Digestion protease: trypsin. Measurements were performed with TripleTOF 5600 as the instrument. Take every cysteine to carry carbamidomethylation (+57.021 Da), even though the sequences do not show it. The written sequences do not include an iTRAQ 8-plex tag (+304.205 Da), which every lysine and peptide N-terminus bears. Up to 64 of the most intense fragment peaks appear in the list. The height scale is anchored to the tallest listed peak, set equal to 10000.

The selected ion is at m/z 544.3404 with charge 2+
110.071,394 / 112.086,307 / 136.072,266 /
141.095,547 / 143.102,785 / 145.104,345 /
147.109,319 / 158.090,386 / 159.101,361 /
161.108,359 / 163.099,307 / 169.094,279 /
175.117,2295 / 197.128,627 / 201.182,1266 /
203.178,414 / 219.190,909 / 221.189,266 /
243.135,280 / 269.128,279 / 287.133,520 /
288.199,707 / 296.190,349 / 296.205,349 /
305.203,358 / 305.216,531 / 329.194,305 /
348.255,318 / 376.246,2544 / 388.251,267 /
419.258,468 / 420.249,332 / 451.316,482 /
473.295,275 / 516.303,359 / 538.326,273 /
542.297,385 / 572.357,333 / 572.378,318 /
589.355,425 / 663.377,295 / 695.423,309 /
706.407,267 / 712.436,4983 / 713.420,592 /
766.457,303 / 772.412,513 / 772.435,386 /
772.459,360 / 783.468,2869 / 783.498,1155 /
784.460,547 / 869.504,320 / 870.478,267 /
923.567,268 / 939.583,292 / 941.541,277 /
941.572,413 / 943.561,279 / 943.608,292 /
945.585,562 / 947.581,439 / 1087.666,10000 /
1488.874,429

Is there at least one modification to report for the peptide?
The answer is no.

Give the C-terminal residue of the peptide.
Arginine, symbol R.

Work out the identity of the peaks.
immonium R-NH3 = 112.086, y1-NH3 = 158.090, y1 = 175.117, y2-NH3 = 287.133, a1 = 348.255, b1 = 376.246, b2 = 473.295, y4 = 516.303, b3 = 572.378, y6 = 712.436, parent = 1087.666

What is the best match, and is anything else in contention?
#1 APVVLER [0.90]

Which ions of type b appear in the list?
b1, b2 and b3.